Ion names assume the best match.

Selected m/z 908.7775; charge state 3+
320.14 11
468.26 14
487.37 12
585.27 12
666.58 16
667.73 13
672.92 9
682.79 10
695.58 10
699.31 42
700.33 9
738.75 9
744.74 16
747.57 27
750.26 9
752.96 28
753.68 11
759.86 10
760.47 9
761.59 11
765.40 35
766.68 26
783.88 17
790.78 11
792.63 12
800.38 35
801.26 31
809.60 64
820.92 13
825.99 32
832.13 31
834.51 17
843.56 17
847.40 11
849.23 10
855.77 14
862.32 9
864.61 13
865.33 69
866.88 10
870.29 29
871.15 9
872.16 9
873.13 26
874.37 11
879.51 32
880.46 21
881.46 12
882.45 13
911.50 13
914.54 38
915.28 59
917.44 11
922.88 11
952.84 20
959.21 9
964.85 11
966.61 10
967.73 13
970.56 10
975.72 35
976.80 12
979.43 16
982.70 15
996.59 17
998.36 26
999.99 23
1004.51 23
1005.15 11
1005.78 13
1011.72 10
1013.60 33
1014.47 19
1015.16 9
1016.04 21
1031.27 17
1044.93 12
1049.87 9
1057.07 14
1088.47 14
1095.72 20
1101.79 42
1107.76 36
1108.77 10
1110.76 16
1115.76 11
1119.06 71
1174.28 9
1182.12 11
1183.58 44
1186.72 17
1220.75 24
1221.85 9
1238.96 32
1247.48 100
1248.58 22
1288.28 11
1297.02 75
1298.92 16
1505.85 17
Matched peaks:
699.31	y6
800.38	y7
1107.76	y10
1220.75	y11
1101.79	y19++
911.50	b7
752.96	b12++
809.60	b13++
914.54	b15++
1013.60	b17++
1247.48	b21++
1297.02	b22++
700.33	y6 13C
1108.77	y10 13C
1221.85	y11 13C
Assignment: DIFFNNC[+57.0215]FKNGM[+15.9949]LPIPTPIEQVN (prob. 99%)
Modifications: carbamidomethylation on C7 and oxidation on M12
Intensity explained: 27%
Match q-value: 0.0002
Organism: Schizosaccharomyces pombe

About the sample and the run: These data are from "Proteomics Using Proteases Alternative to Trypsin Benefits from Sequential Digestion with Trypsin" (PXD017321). The sample was sourced from Schizosaccharomyces pombe OY26. The sample: strain: oy26; material: whole cell lysate; extract: in-gel digest with AspN. Digested with Asp-N. Fragmentation by CID; spectra measured on LTQ Orbitrap Elite. Expect fragment mass errors of up to 0.5 m/z.